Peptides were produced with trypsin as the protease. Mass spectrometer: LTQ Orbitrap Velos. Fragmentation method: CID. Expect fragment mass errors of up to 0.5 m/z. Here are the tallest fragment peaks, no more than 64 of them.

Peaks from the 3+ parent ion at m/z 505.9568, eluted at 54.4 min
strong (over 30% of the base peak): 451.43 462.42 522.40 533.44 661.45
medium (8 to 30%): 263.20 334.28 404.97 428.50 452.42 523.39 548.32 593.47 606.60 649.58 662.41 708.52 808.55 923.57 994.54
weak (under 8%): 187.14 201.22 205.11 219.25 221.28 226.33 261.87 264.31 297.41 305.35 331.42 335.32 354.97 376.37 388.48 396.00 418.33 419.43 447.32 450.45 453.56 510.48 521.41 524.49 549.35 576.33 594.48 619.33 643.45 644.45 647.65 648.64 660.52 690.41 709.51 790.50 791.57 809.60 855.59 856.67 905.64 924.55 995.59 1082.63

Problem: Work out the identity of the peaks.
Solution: y2^2 = 261.87, y3^2 = 297.41, y4^2 = 354.97, b4^2 = 404.97, y5^2 = 428.50, y1 = 451.43, y1 iso1 = 452.42, b5^2 = 462.42, y2 = 522.40, y2 iso1 = 523.39, b7^2 = 533.44, b2 = 548.32, y3 = 593.47, y3 iso1 = 594.48, b3-H2O = 643.45, b3 = 661.45, b3 iso1 = 662.41, y4 = 708.52, y4 iso1 = 709.51, b4-H2O = 790.50, b4-H2O iso1 = 791.57, b4 = 808.55, b4 iso1 = 809.60, y5 = 855.59, y5 iso1 = 856.67, b5 = 923.57, b5 iso1 = 924.55, b6 = 994.54, b6 iso1 = 995.59

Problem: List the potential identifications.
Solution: [iTRAQ8plex]-NELFDAAK[iTRAQ8plex]
Estimated confidence: 0.99

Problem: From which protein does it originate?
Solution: ATP-dependent RNA helicase DHX30 (Dhx30, Q5BJS0, Rattus norvegicus), residues 131 to 138.

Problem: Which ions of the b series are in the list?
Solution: b2, b3, b4, b5, b6 and b7.

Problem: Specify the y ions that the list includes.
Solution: y1, y2, y3, y4 and y5.